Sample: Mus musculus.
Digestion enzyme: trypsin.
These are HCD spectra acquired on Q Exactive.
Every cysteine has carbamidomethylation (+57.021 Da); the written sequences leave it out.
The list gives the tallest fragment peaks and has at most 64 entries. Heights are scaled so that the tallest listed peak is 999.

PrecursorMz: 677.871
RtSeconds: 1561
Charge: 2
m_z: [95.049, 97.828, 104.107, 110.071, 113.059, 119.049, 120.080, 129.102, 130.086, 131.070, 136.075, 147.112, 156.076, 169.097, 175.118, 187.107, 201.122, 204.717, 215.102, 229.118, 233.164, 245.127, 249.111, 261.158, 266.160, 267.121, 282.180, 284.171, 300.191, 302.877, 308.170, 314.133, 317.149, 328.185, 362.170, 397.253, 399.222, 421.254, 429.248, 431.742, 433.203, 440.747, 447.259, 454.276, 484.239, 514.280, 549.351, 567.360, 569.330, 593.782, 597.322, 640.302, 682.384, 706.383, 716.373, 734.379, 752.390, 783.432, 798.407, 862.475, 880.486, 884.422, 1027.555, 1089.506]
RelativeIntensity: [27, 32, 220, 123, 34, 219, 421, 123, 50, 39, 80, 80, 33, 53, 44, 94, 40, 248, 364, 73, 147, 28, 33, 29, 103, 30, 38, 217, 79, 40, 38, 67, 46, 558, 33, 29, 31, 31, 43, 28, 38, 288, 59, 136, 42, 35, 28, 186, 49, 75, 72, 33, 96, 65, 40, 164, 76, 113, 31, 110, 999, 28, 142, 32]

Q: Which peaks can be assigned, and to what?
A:
147.112	y1 +K
284.171	y2 +H
397.253	y3 +L
454.276	y4 +G
567.360	y5 +I
682.384	y6 +D
783.432	y7 +T
880.486	y8 +P
440.747	y8²⁺
1027.555	y9 +F
514.280	y9²⁺
215.102	b2 +VD
328.185	b3 +L
129.102	y1-H2O
130.086	y1-NH3
266.160	y2-H2O
862.475	y8-H2O
431.742	y8-H2O²⁺
187.107	a2
300.191	a3
201.122	internal DL-CO
229.118	internal DL
233.164	internal LF-CO
245.127	internal FP
261.158	internal LF
308.170	internal GLH
314.133	internal PTD
399.222	internal DIGL
421.254	internal IGLH
484.239	internal PTDIG
597.322	internal PTDIGL
110.071	imm(H)
120.080	imm(F)

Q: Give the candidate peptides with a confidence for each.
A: VDLFPTDIGLHK - 0.99

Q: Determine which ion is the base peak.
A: That's y8 at m/z 880.486, in other words the last 8 residues (PTDIGLHK), charge 1+.

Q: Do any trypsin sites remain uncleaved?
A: None.